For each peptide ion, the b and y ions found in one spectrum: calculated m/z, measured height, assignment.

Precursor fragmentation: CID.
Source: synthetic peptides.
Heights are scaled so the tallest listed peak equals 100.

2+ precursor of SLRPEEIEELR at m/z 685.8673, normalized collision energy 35
201.123 (1.1) <b2>
288.203 (62.0) <y2>
292.164 (0.1) <b5++>
330.190 (0.4) <y5++>
357.224 (23.5) <b3>
413.227 (0.9) <b7++>
417.246 (17.7) <y3>
454.277 (1.6) <b4>
459.232 (0.5) <y7++>
477.748 (1.3) <b8++>
507.759 (5.1) <y8++>
542.269 (2.7) <b9++>
546.288 (3.1) <y4>
583.320 (18.3) <b5>
585.809 (5.3) <y9++>
598.812 (1.7) <b10++>
642.351 (3.1) <y10++>
659.372 (19.4) <y5>
712.362 (19.6) <b6>
788.415 (19.8) <y6>
825.446 (8.4) <b7>
917.457 (2.3) <y7>
954.489 (35.2) <b8>
1014.510 (79.8) <y8>
1083.532 (100.0) <b9>
1196.616 (15.9) <b10>

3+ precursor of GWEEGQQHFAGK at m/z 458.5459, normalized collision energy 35
138.089 (0.1) <y3++>
147.113 (0.8) <y1>
204.134 (0.2) <y2>
244.108 (34.8) <b2>
275.171 (0.3) <y3>
280.153 (0.2) <y5++>
344.182 (1.1) <y6++>
373.151 (3.6) <b3>
408.212 (1.0) <y7++>
422.240 (8.1) <y4>
436.722 (9.2) <y8++>
476.699 (0.5) <b8++>
501.244 (23.5) <y9++>
502.193 (3.4) <b4>
550.233 (0.5) <b9++>
559.215 (3.8) <b5>
559.299 (3.8) <y5>
565.765 (100.0) <y10++>
585.752 (0.9) <b10++>
614.263 (1.4) <b11++>
658.805 (0.3) <y11++>
687.273 (1.3) <b6>
687.357 (1.3) <y6>
815.332 (0.2) <b7>
815.416 (0.2) <y7>
872.437 (0.2) <y8>

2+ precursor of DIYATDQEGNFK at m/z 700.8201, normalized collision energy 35
229.118 (5.2) <b2>
294.181 (9.2) <y2>
361.677 (0.5) <y6++>
392.182 (20.9) <b3>
408.224 (5.8) <y3>
419.190 (0.5) <y7++>
463.219 (18.0) <b4>
465.246 (17.4) <y4>
469.714 (0.7) <y8++>
505.233 (0.4) <y9++>
564.266 (13.0) <b5>
586.765 (100.0) <y10++>
594.288 (11.5) <y5>
643.307 (2.5) <y11++>
679.293 (7.3) <b6>
722.347 (9.6) <y6>
807.352 (5.5) <b7>
837.374 (29.4) <y7>
936.395 (11.9) <b8>
938.421 (51.2) <y8>
993.416 (6.8) <b9>
1009.458 (38.7) <y9>
1107.459 (9.2) <b10>
1172.522 (15.8) <y10>
1254.527 (7.6) <b11>

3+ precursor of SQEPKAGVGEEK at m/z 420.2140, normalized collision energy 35
147.113 (5.2) <y1>
203.103 (0.5) <y3++>
216.098 (64.6) <b2>
231.613 (4.0) <y4++>
276.155 (7.3) <y2>
281.148 (4.7) <y5++>
309.658 (5.4) <y6++>
321.166 (2.4) <b6++>
345.140 (25.7) <b3>
345.177 (25.7) <y7++>
399.211 (83.9) <b8++>
405.198 (16.2) <y3>
427.722 (0.8) <b9++>
442.193 (3.0) <b4>
457.751 (100.0) <y9++>
462.219 (28.7) <y4>
492.243 (4.9) <b10++>
522.272 (90.4) <y10++>
556.765 (7.0) <b11++>
561.288 (2.2) <y5>
570.288 (2.4) <b5>
586.301 (4.8) <y11++>
618.309 (3.2) <y6>
641.325 (1.9) <b6>
689.346 (4.4) <y7>
698.347 (2.8) <b7>
797.415 (1.8) <b8>
817.441 (0.1) <y8>

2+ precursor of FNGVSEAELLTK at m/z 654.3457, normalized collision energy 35
248.160 (5.6) <y2>
262.119 (11.3) <b2>
319.140 (10.0) <b3>
361.245 (5.8) <y3>
402.229 (0.6) <y7++>
418.208 (8.3) <b4>
445.745 (0.3) <y8++>
474.329 (8.9) <y4>
495.279 (0.7) <y9++>
505.241 (3.1) <b5>
523.790 (2.8) <y10++>
580.812 (9.5) <y11++>
603.371 (11.5) <y5>
634.283 (2.1) <b6>
674.408 (33.5) <y6>
705.320 (1.4) <b7>
803.451 (38.8) <y7>
834.363 (1.9) <b8>
890.483 (100.0) <y8>
947.447 (2.2) <b9>
989.551 (10.1) <y9>
1046.573 (42.3) <y10>
1060.531 (4.4) <b10>
1160.616 (1.4) <y11>
1161.579 (2.6) <b11>

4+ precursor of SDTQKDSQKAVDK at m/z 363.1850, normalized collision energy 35
147.113 (3.8) <y1>
181.108 (0.3) <y3++>
187.452 (0.3) <y5+++>
203.066 (12.8) <b2>
216.626 (2.5) <y4++>
230.138 (1.5) <y6+++>
259.148 (0.7) <y7+++>
262.140 (2.4) <y2>
280.637 (1.4) <b5++>
280.674 (1.4) <y5++>
297.491 (0.5) <y8+++>
304.114 (0.9) <b3>
338.151 (1.9) <b6++>
340.165 (2.4) <b9+++>
340.189 (2.4) <y9+++>
344.703 (6.0) <y6++>
363.844 (0.2) <b10+++>
381.667 (1.7) <b7++>
382.875 (1.6) <y10+++>
388.219 (11.3) <y7++>
396.867 (1.0) <b11+++>
416.558 (100.0) <y11+++>
432.173 (5.1) <b4>
432.245 (5.1) <y4>
435.209 (6.0) <b12+++>
445.696 (11.6) <b8++>
445.733 (11.6) <y8++>
454.900 (43.2) <y12+++>
509.744 (2.2) <b9++>
509.780 (2.2) <y9++>
545.262 (0.3) <b10++>
560.267 (0.8) <b5>
560.340 (0.8) <y5>
594.796 (0.3) <b11++>
652.310 (0.1) <b12++>
675.294 (0.1) <b6>
688.399 (0.1) <y6>
762.326 (0.1) <b7>
775.431 (0.1) <y7>
890.385 (0.3) <b8>
890.458 (0.3) <y8>

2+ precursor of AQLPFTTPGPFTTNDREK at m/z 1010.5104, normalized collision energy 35
313.187 (1.6) <b3>
410.240 (0.6) <b4>
432.257 (5.9) <y3>
547.283 (3.2) <y4>
554.275 (1.0) <y9++>
557.308 (2.6) <b5>
631.312 (3.9) <y11++>
658.356 (5.7) <b6>
661.326 (4.7) <y5>
681.836 (1.2) <y12++>
732.360 (4.0) <y13++>
759.404 (8.9) <b7>
762.374 (4.8) <y6>
854.420 (90.1) <y15++>
856.456 (4.3) <b8>
863.422 (9.5) <y7>
872.936 (2.4) <b16++>
910.963 (37.8) <y16++>
913.478 (2.8) <b9>
937.458 (7.0) <b17++>
1107.543 (10.4) <y9>
1157.599 (2.2) <b11>
1164.564 (7.6) <y10>
1258.647 (1.7) <b12>
1261.617 (100.0) <y11>
1359.694 (1.7) <b13>
1362.665 (16.7) <y12>
1463.713 (10.8) <y13>
1473.737 (1.1) <b14>
1588.764 (4.7) <b15>
1610.781 (2.8) <y14>
1707.834 (16.5) <y15>
1744.865 (1.3) <b16>
1873.908 (1.5) <b17>

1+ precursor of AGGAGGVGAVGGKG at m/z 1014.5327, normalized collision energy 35
314.146 (4.7) <b5>
318.177 (6.7) <y4>
371.167 (4.6) <b6>
417.246 (29.1) <y5>
470.236 (31.8) <b7>
488.283 (16.1) <y6>
527.257 (14.2) <b8>
545.304 (100.0) <y7>
598.294 (36.2) <b9>
644.373 (23.1) <y8>
697.363 (74.7) <b10>
701.394 (34.3) <y9>
754.384 (21.1) <b11>
758.416 (71.4) <y10>
811.406 (30.2) <b12>
829.453 (24.6) <y11>
886.474 (76.0) <y12>
939.501 (96.4) <b13>
943.496 (12.4) <y13>

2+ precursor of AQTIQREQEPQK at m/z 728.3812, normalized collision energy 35
275.171 (1.4) <y2>
301.151 (2.1) <b3>
349.701 (0.1) <b6++>
372.224 (32.8) <y3>
414.222 (0.8) <b7++>
414.235 (0.8) <b4>
478.251 (0.3) <b8++>
501.267 (3.1) <y4>
521.767 (0.7) <y8++>
542.293 (1.2) <b5>
542.773 (1.2) <b9++>
578.309 (4.2) <y9++>
591.299 (1.2) <b10++>
628.833 (19.0) <y10++>
629.325 (19.0) <y5>
655.328 (3.1) <b11++>
692.863 (2.5) <y11++>
698.394 (6.1) <b6>
758.368 (3.0) <y6>
827.437 (13.9) <b7>
914.469 (6.6) <y7>
955.496 (17.7) <b8>
1042.528 (6.0) <y8>
1084.538 (100.0) <b9>
1155.612 (2.9) <y9>
1181.591 (1.9) <b10>
1256.659 (5.0) <y10>
1309.650 (8.8) <b11>

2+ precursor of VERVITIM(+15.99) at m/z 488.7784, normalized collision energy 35
166.053 (51.6) <y1>
229.118 (3.2) <b2>
279.137 (26.4) <y2>
299.190 (0.1) <b5++>
349.713 (0.5) <b6++>
374.723 (0.2) <y6++>
380.185 (56.7) <y3>
385.219 (10.2) <b3>
406.255 (3.2) <b7++>
439.244 (0.4) <y7++>
484.288 (0.3) <b4>
493.269 (0.3) <y4>
592.337 (5.0) <y5>
597.372 (94.6) <b5>
698.420 (30.9) <b6>
748.439 (9.4) <y6>
811.504 (100.0) <b7>
877.481 (0.9) <y7>